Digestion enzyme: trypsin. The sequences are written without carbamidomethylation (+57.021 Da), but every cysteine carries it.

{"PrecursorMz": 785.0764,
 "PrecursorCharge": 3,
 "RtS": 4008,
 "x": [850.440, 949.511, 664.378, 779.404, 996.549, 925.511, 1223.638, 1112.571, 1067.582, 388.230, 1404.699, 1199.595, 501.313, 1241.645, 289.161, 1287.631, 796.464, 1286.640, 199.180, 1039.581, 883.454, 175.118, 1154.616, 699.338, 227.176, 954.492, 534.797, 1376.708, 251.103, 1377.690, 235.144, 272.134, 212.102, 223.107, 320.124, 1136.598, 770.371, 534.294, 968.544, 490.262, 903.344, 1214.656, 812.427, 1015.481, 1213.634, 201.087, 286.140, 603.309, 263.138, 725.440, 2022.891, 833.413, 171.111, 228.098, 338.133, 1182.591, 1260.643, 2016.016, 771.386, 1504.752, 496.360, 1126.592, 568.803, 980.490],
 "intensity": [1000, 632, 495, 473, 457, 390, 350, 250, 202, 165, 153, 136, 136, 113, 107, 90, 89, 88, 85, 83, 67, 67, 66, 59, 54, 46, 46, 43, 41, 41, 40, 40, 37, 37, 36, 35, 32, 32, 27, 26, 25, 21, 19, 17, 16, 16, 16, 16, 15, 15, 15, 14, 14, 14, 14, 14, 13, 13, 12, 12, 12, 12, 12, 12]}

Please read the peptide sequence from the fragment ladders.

Precursor at m/z 785.0764 and 3+, hence neutral mass 2352.207 Da.

y-ion series, C-terminus onward, starting at 19.018 (water plus a proton):
y1 175.118: +156.100 = R
y2 289.161: +114.043 = N
y3 388.230: +99.069 = V
y4 501.313: +113.083 = L/I
y5 664.378: +163.065 = Y
y6 779.404: +115.026 = D
y7 850.440: +71.036 = A
y8 949.511: +99.071 = V
y9 1112.571: +163.060 = Y
y10 1199.595: +87.024 = S
y11 1286.640: +87.045 = S
From the last y ion up to MH+: 1066.57 = a gap, left open

b ions, from the N-terminus, starting at a proton (1.007):
b2 227.176: +226.169 = tentatively L/I + L/I
b4 496.360: +269.184 = possibly L/I + R (order not shown)
b ion 796.464: +300.104 = possibly H + Y, or N + W (order not shown)
b ion 925.511: +129.047 = E
b ion 996.549: +71.038 = A
b ion 1067.582: +71.033 = A
b ion 1154.616: +87.034 = S
b ion 1241.645: +87.029 = S
b ion 1404.699: +163.054 = Y

Partial sequence: <gap 226.169><gap 269.184><gap 300.104>EAASSYVADYLVNR. Read L as L or I.

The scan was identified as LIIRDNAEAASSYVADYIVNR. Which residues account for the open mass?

226.169 Da is LI, whose residues add up to 226.168.
269.184 Da is IR, whose residues add up to 269.185.
300.104 Da is DNA, whose residues add up to 300.107.
The whole peptide comes to 2352.207 Da, against 2352.207 measured.

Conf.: secure
Assignments:
- y1, 175.12
- y2, 289.16
- y3, 388.23
- y4, 501.31
- y5, 664.38
- y6, 779.40
- y7, 850.44
- y8, 949.51
- y9, 1112.57
- y10, 1199.60
- y11, 1286.64
- b2, 227.18
- b4, 496.36
- b7, 796.46
- b8, 925.51
- b9, 996.55
- b10, 1067.58
- b10++, 534.29
- b11, 1154.62
- b12, 1241.65
- b13, 1404.70
- y2-NH3, 272.13
- y7-NH3, 833.41
- y14-H2O++, 770.37
- b9-NH3++, 490.26
- b11-H2O, 1136.60
- b11-H2O++, 568.80
- b12-H2O, 1223.64
- a2, 199.18
- a10, 1039.58
- a13, 1376.71
- internal-VA, 171.11
- internal-AE, 201.09
- internal-SY-CO, 223.11
- internal-YV-CO, 235.14
- internal-SY, 251.10
- internal-YV, 263.14
- internal-VAD, 286.14
- internal-SSY-H2O, 320.12
- internal-SSY, 338.13